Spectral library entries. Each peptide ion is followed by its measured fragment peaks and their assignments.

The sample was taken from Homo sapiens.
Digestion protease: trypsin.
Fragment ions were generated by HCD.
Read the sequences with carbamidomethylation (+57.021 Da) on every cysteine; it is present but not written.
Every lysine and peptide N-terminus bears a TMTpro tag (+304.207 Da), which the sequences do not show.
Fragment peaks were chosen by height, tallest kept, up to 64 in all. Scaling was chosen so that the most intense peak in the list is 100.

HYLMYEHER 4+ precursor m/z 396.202
110.071 65 H immonium
112.087 2 R-NH3 immonium
115.087 2
116.071 2
119.049 4
136.075 100 Y immonium
155.081 3
156.076 2
169.133 10
175.119 18 y1
207.142 1
207.643 48
217.137 6 internal-LM-CO
221.103 2
221.114 7 y3^2+
221.641 11 b1^2+
222.096 1
230.171 2
239.113 2
245.132 2 internal-LM
249.098 3
249.160 11 internal-YL-CO
267.113 6
269.125 2
276.630 2 y4-H2O^2+
277.154 4 internal-YL
287.136 2 y2-NH3
289.175 3
295.109 1 internal-MY
303.173 14 b2^2+
304.161 13 y2
305.215 15 tag ion
323.227 2
339.222 7
345.718 5
359.715 12 b3^2+
367.167 3 y5^2+
388.289 2
389.750 2
414.280 10 a1
424.193 4 y3-NH3
425.234 1 b4^2+
430.171 1 internal-YEH
432.688 3 y6^2+
434.256 1
441.220 19 y3
442.275 29 b1
451.321 8
522.358 3
523.362 3
552.251 4 y4-H2O
553.243 1
570.263 14 y4
579.381 4
580.383 9
605.337 8 b2
716.300 2 y5-NH3
718.420 3 b3
733.325 25 y5
846.349 1 y6-H2O
847.343 2 y6-NH3
849.467 1 b4
864.365 16 y6
977.450 3 y7
How sure: near certain

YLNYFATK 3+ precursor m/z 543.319
110.071 13
119.049 4
120.076 1
120.081 100 F immonium
136.075 96 Y immonium
159.091 1
173.092 1 internal-AT
175.119 5
191.118 4 internal-FA-CO
209.139 1
219.112 2 internal-FA
226.118 2
228.134 2 internal-LN
230.171 5
233.182 2
237.134 1
250.118 2
267.683 1 y2-H2O^2+
276.689 2 y2^2+
281.681 2
283.144 4
303.201 3 y3-H2O^2+
305.216 8 tag ion
307.666 1
346.175 2
348.257 1
376.252 4
388.289 2
389.214 2
418.299 1
429.737 1
440.285 7 a1
451.321 25 y1
456.276 1
467.275 1 y5^2+
468.279 36 b1
489.337 6
498.820 1
500.246 1
508.277 2
517.272 2
534.358 2 y2-H2O
552.368 31 y2
562.352 4
565.320 4
581.362 25 b2
605.394 9 y3-H2O
614.323 9
623.405 27 y3
636.405 2
650.385 1
667.410 9 a3
694.400 2
695.405 86 b3
713.396 1
752.461 3 y4-H2O
770.472 6 y4
814.482 2
830.472 13 a4
858.468 26 b4
893.503 4
942.504 1
992.571 5
1041.568 1
How sure: near certain